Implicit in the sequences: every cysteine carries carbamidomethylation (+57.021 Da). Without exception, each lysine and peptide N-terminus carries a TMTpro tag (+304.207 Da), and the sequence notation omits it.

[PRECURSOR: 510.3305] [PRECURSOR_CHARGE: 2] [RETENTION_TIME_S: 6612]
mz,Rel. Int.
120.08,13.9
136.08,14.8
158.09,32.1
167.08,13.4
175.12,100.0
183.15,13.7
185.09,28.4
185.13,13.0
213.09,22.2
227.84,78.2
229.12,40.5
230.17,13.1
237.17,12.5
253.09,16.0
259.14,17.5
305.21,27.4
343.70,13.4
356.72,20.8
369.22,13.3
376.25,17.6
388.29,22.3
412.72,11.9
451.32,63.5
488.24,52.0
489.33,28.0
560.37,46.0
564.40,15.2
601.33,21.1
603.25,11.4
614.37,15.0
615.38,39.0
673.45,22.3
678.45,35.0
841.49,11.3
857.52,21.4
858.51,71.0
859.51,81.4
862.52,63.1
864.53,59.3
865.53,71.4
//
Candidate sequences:
1. AIAIATR [0.85]
2. ALALTAR [0.10]
The evidence is split between these peptides.
PTMs: only the fixed ones | Calculated monoisotopic mass: 1018.6460 Da | Precursor error: +0.5 ppm | Explained intensity: 23% | Cleavages seen: 5 of 6 | Protein's organism: Homo sapiens
Matched peaks, assuming the first:
158.09  y1-NH3
175.12  y1
259.14  y2-NH3
305.21  whole tag
376.25  b1
489.33  b2
560.37  b3
673.45  b4

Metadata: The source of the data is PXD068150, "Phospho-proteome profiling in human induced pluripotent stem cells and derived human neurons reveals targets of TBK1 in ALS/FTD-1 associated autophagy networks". The sample was obtained from Homo sapiens. Proteolysis: trypsin. MS2 fragmentation method: HCD.